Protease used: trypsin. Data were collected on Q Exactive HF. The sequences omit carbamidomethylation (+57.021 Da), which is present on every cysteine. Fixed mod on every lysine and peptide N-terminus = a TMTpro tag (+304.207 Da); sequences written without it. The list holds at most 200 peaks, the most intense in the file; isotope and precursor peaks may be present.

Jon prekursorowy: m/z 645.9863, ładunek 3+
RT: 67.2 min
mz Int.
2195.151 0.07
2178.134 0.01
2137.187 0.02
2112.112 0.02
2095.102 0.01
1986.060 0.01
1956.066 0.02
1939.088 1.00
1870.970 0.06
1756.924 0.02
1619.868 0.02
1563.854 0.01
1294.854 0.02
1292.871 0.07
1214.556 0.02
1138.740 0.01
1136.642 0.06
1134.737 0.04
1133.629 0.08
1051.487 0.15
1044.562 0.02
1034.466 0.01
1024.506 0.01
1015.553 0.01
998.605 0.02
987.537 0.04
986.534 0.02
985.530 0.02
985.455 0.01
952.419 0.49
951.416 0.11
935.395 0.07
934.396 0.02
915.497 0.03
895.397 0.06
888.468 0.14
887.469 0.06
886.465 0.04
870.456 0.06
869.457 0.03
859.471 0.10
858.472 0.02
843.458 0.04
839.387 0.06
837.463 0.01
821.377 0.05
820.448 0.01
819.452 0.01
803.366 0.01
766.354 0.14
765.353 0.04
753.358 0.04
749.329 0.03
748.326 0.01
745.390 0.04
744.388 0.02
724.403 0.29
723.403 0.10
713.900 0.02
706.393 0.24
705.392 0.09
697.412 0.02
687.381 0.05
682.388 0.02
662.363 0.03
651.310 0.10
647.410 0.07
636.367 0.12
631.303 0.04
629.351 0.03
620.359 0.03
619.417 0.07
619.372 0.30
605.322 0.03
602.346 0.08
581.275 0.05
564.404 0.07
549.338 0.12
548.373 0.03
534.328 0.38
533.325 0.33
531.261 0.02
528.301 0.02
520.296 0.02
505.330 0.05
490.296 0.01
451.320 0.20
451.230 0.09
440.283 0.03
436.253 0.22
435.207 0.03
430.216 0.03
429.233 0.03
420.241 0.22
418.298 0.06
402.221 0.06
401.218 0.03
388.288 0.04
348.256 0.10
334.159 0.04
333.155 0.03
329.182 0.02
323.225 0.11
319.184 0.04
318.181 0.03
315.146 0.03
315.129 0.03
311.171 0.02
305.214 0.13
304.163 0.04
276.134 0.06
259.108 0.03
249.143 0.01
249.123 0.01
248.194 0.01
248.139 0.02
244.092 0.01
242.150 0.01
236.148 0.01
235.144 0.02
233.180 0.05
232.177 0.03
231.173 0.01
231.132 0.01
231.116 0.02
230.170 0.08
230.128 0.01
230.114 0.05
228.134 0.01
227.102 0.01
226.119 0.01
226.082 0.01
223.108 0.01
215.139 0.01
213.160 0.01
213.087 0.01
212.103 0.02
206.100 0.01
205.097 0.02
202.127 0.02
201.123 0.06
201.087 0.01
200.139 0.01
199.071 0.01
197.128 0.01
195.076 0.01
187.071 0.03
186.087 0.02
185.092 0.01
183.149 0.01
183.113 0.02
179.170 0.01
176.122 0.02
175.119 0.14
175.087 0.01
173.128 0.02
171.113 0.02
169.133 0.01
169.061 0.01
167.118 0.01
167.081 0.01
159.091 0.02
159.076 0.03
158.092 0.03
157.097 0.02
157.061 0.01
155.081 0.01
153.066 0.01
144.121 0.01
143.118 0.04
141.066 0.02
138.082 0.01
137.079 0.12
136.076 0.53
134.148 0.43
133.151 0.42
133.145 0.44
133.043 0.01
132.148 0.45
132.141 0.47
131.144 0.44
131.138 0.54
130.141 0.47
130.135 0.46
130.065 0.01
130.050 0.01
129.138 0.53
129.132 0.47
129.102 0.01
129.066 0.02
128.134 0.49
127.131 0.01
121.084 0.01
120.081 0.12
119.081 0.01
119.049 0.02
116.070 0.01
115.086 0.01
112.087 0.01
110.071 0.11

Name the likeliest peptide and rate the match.
MISSYVGENAEFER 0.99

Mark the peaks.
131.138	tag reporter
136.076	imm(Y)
129.138	tag reporter
128.134	tag reporter
132.141	tag reporter
129.132	tag reporter
130.141	tag reporter
130.135	tag reporter
132.148	tag reporter
133.145	tag reporter
131.144	tag reporter
134.148	tag reporter
133.151	tag reporter
436.253	b1
175.119	y1
305.214	intact tag
137.079	imm(Y) 13C
636.367	b3
120.081	imm(F)
549.338	b2
951.416	y8
723.403	b4
651.310	y5
705.392	b4-H2O
451.230	y3
765.353	y6
886.465	b5
304.163	y2
158.092	y1-NH3
315.129	int. ENA
858.472	a5
176.122	y1 13C
934.396	y8-NH3
985.530	b6
112.087	imm(R-NH3)
121.084	imm(F) 13C
127.131	tag reporter
748.326	y6-NH3
226.119	y3²⁺
138.082	imm(Y) 13C2

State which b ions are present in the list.
b1, b2, b3, b4, b5 and b6.

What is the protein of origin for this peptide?
Succinyl-CoA:3-ketoacid coenzyme A transferase 1, mitochondrial (Oxct1, B2GV06), residues 111 to 124.

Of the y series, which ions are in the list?
y1, y2, y3, y5, y6 and y8.

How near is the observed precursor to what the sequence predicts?
Theory gives m/z 645.9862; the error is then +0.1 ppm.